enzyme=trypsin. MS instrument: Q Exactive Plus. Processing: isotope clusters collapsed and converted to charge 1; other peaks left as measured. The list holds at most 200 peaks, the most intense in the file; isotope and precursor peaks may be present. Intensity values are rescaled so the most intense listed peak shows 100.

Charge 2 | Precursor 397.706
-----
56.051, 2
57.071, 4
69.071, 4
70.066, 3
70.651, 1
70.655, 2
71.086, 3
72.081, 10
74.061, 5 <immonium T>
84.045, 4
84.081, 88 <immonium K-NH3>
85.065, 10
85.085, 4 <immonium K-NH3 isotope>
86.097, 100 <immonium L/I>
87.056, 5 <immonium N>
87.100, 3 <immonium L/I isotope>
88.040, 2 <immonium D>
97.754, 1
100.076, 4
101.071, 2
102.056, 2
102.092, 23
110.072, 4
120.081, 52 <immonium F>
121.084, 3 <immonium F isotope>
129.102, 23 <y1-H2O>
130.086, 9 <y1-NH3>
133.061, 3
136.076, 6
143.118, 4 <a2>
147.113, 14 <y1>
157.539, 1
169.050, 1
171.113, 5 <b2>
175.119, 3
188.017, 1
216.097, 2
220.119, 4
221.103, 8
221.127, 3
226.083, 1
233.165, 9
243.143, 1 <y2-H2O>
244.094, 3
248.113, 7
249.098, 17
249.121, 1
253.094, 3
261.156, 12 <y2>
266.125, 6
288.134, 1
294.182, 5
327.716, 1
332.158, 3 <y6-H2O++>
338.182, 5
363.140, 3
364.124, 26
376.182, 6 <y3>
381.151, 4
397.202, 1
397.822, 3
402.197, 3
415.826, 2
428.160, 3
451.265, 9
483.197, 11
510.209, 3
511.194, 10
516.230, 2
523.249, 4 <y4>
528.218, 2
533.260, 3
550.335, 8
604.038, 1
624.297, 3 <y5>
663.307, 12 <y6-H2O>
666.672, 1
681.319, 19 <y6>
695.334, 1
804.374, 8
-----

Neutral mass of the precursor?
It comes to 793.397 Da, via (m/z − 1.00728) × 2.

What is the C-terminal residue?
Lysine [K].

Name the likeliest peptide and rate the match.
IGTFDNK (confidence 0.99)

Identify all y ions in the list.
y1, y2, y3, y4, y5 and y6.

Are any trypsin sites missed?
None.

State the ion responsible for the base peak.
Ion immonium L/I is the peak at m/z 86.097: the immonium ion of leucine or isoleucine.

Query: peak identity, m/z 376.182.
Ion y3 is the peak at m/z 376.182: the last 3 residues (DNK), charge 1+.